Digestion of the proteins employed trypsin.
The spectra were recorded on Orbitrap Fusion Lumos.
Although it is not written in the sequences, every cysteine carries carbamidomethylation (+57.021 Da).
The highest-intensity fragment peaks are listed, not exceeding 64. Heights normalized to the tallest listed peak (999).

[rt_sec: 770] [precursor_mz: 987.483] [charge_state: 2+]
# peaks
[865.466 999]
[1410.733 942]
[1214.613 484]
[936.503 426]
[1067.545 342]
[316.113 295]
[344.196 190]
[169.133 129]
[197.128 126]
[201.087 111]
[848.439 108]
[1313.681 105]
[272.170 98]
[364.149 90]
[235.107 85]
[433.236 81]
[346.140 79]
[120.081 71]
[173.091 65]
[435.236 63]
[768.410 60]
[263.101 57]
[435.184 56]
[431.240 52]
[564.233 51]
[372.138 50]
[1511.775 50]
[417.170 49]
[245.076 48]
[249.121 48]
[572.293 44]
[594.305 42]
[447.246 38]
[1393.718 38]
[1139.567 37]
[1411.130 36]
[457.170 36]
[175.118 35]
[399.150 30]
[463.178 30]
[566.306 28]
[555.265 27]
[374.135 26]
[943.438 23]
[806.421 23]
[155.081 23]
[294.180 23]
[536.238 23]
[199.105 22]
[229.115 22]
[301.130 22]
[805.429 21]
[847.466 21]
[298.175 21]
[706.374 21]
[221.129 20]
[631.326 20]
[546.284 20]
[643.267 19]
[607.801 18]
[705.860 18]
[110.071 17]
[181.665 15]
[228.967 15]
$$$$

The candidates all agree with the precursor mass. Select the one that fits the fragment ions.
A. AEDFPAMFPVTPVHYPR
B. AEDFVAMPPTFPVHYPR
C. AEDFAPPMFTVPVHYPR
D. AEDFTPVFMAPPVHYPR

Answer: D
Matched fragment ions of the b and y series: 9 for A, 9 for B, 9 for C and 18 for D.

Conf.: 99%
Ions assigned:
175.118  y1 +R
272.170  y2 +P
435.236  y3 +Y
572.293  y4 +H
768.410  y6 +PV
865.466  y7 +P
936.503  y8 +A
1067.545  y9 +M
1214.613  y10 +F
607.801  y10^2
1313.681  y11 +V
1410.733  y12 +P
705.860  y12^2
1511.775  y13 +T
201.087  b2 +AE
316.113  b3 +D
463.178  b4 +F
564.233  b5 +T
555.265  y4-NH3
848.439  y7-NH3
1393.718  y12-NH3
943.438  y16-NH3^2
643.267  b6-H2O
173.091  a2
435.184  a4
536.238  a5
169.133  internal PV-CO
197.128  internal PV
199.105  internal TP
221.129  internal FT-CO
235.107  internal DF-CO
245.076  internal ED
249.121  internal FT
263.101  internal DF
294.180  internal PPV
298.175  internal TPV
301.130  internal HY
344.196  internal PVF
346.140  internal DFT-H2O
364.149  internal DFT
431.240  internal PPVH
594.305  internal PPVHY
110.071  imm(H)
120.081  imm(F)